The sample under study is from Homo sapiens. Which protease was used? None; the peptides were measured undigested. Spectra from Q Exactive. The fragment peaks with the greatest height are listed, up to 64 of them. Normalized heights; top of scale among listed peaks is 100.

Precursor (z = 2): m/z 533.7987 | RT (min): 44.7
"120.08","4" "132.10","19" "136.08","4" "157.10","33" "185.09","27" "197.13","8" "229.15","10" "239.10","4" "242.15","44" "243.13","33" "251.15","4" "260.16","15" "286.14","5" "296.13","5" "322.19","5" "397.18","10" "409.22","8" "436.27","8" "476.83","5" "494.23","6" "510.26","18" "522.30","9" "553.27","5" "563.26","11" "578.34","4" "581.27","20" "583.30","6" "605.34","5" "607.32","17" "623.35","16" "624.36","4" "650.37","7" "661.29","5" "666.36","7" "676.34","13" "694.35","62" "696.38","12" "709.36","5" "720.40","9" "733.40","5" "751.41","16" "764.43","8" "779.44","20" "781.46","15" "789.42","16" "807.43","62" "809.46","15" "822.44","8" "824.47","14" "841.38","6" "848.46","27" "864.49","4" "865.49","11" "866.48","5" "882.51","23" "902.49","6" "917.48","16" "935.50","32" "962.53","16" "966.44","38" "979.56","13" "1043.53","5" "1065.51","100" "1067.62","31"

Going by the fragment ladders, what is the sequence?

Taking the precursor at m/z 533.7987 with its charge of 2+, we get a neutral mass of 1065.583 Da.

y series from the C-terminal end, starting value H2O + H+ (19.018):
y1 132.10: +113.08 = L/I
y2 260.16: +128.06 = Q
y? 781.46: +521.30 = unidentified residues
y? 882.51: +101.05 = T
y? 979.56: +97.05 = P
Gap between the last y ion and the whole peptide (MH+): 87.03 = S

b fragments, read from the N-terminus, starting with one proton (1.007):
b2 185.09: +184.08 = possibly P + S
b3 286.14: +101.05 = T
b? 581.27: +295.13 = unidentified residues
b? 694.35: +113.08 = L/I
b? 807.43: +113.08 = L/I
b? 935.50: +128.07 = Q
Interval from the last b ion to the full peptide (MH+ less H2O): 113.08 = L/I

Sequence with mass gaps: SPT[295.13 Da]LLQL. Any L could be I.

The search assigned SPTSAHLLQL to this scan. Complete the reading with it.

295.13 = SAH (calculated 295.128)
The peptide's calculated mass is 1065.582 Da.

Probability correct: 99%
Ions assigned:
132.10  y_1
260.16  y_2
781.46  y_7
882.51  y_8
979.56  y_9
185.09  b_2
286.14  b_3
581.27  b_6
694.35  b_7
807.43  b_8
935.50  b_9
242.15  y_2-H2O
243.13  y_2-NH3
764.43  y_7-NH3
864.49  y_8-H2O
865.49  y_8-NH3
962.53  y_9-NH3
563.26  b_6-H2O
676.34  b_7-H2O
789.42  b_8-H2O
917.48  b_9-H2O
157.10  a_2
553.27  a_6
666.36  a_7
779.44  a_8
251.15  int HL
296.13  int SAH
322.19  int AHL
397.18  int TSAH
409.22  int SAHL
494.23  int PTSAH
607.32  int PTSAHL